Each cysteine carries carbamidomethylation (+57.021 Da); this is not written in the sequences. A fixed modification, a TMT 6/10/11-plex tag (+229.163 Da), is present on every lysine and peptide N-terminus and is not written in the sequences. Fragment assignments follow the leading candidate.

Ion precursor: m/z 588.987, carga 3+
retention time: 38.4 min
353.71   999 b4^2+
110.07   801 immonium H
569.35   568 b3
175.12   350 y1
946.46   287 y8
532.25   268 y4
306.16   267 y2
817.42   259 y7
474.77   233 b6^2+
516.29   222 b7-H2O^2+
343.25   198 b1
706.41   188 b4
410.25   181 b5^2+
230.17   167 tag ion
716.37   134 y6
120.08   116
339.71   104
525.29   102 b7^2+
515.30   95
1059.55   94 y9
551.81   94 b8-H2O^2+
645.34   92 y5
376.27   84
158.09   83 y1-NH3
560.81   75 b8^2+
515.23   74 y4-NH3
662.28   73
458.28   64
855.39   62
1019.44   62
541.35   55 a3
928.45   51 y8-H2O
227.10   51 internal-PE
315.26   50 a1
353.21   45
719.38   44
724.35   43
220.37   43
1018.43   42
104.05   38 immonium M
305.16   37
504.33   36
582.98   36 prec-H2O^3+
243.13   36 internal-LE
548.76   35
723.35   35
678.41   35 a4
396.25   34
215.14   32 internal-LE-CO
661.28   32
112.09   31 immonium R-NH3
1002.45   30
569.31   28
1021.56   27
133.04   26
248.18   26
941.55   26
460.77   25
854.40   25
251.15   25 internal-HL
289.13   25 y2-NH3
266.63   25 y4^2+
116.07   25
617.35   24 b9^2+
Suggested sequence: IPEHLETALPEMR - 90%
Molecular formula: C75[13C]4H130N19[15N]O23S
Residues whose order the peaks leave open: P2-E3, P10-E11

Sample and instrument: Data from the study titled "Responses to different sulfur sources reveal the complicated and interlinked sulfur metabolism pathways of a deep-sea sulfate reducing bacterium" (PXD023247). The biological source of the sample is Oceanidesulfovibrio marinus. Experimental condition: run type: fraction series; strain: CS1; material: cells. Enzyme used for proteolysis: trypsin. The instrument was Q Exactive Plus, and the fragmentation method was HCD.